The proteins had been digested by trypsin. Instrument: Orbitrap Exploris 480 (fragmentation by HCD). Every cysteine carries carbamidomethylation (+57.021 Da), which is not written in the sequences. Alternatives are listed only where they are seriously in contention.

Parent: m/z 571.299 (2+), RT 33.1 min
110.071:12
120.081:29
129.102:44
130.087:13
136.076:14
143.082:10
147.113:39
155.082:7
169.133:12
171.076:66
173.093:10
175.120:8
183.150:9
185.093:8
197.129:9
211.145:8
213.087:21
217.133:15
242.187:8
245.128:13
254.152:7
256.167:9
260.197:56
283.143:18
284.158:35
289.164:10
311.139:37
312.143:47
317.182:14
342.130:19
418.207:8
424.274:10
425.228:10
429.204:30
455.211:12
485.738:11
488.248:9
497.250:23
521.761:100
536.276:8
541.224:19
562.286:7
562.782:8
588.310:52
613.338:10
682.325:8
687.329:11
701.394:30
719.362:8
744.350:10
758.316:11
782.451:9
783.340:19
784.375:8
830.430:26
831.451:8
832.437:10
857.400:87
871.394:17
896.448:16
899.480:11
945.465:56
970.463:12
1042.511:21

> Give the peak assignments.
175.120 (y1+ +R), 289.164 (y2+ +N), 418.207 (y3+ +E), 588.310 (y5+ +GL), 701.394 (y6+ +L), 830.430 (y7+ +E), 945.465 (y8+ +D), 1042.511 (y9+ +P), 521.761 (y9++), 197.129 (b2+ +VP), 536.276 (b5-H2O+), 169.133 (a2+), 284.158 (a3+), 562.286 (precursor-H2O++), 562.782 (precursor-NH3++), 342.130 (int. PDE), 455.211 (int. PDEL)

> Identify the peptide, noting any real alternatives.
VPDELGLENR - 99%

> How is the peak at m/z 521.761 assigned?
m/z 521.761 is due to y9++, that is, the last 9 residues (PDELGLENR), charge 2+.

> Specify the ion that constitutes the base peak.
That peak, m/z 521.761, is y9++: the last 9 residues (PDELGLENR), charge 2+.